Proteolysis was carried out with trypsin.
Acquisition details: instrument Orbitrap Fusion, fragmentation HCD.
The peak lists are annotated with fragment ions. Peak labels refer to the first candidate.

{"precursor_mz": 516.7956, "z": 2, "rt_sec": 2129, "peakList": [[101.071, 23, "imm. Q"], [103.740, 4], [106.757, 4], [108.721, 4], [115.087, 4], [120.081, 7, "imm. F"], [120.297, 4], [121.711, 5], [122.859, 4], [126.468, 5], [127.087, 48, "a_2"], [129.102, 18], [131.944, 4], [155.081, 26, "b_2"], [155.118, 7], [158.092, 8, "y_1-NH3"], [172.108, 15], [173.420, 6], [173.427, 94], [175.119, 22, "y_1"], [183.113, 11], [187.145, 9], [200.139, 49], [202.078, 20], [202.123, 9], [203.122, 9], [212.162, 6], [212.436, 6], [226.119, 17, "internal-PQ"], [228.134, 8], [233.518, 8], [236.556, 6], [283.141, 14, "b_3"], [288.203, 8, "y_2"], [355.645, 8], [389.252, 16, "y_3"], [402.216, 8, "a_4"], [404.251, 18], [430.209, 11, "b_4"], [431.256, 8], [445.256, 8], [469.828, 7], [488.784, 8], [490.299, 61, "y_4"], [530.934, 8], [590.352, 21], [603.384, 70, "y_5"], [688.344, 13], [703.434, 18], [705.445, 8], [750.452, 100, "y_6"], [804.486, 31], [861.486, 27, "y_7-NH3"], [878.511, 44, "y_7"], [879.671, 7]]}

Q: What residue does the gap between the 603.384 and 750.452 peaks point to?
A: The interval measures 147.068 and matches phenylalanine (F), residue mass 147.068.

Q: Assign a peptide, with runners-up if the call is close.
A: GPQFLTTLR
Probability: 99%